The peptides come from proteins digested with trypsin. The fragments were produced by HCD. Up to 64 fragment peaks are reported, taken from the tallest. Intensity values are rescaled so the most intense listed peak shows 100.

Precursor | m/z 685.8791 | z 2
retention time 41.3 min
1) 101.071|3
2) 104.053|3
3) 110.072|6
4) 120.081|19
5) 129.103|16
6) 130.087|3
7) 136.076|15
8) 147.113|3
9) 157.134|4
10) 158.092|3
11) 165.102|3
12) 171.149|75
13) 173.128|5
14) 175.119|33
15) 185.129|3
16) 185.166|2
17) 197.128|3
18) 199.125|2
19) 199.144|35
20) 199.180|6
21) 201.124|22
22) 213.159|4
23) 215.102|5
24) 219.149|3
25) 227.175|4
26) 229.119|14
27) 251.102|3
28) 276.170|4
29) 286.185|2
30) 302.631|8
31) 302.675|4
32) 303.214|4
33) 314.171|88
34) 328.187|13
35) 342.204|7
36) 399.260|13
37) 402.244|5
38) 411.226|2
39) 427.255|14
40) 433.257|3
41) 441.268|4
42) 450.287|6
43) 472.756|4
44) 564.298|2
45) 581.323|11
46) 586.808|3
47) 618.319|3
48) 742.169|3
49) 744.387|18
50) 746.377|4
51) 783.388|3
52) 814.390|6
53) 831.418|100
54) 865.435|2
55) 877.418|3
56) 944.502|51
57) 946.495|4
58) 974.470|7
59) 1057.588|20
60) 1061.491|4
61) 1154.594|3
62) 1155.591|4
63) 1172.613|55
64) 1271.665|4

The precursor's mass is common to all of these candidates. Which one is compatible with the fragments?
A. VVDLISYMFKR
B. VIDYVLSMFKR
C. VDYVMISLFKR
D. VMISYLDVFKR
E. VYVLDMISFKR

Answer: A
For the b and y ions, the match counts are 14 for A, 7 for B, 5 for C, 4 for D and 4 for E.

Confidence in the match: high
Ion assignments: imm(M) = 104.053, imm(F) = 120.081, imm(Y) = 136.076, y1-NH3 = 158.092, a2 = 171.149, IS-CO internal = 173.128, y1 = 175.119, b2 = 199.144, LI-CO internal = 199.180, IS internal = 201.124, VD internal = 215.102, LI internal = 227.175, DL internal = 229.119, SY internal = 251.102, FK internal = 276.170, y2-NH3 = 286.185, y2 = 303.214, b3 = 314.171, VDL internal = 328.187, DLI internal = 342.204, a4 = 399.260, b4 = 427.255, y3-NH3 = 433.257, VDLI internal = 441.268, y3 = 450.287, y7++ = 472.756, y4-NH3 = 564.298, y4 = 581.323, y9++ = 586.808, y5 = 744.387, y6-NH3 = 814.390, y6 = 831.418, y7 = 944.502, y8 = 1057.588, y9-H2O = 1154.594, y9-NH3 = 1155.591, y9 = 1172.613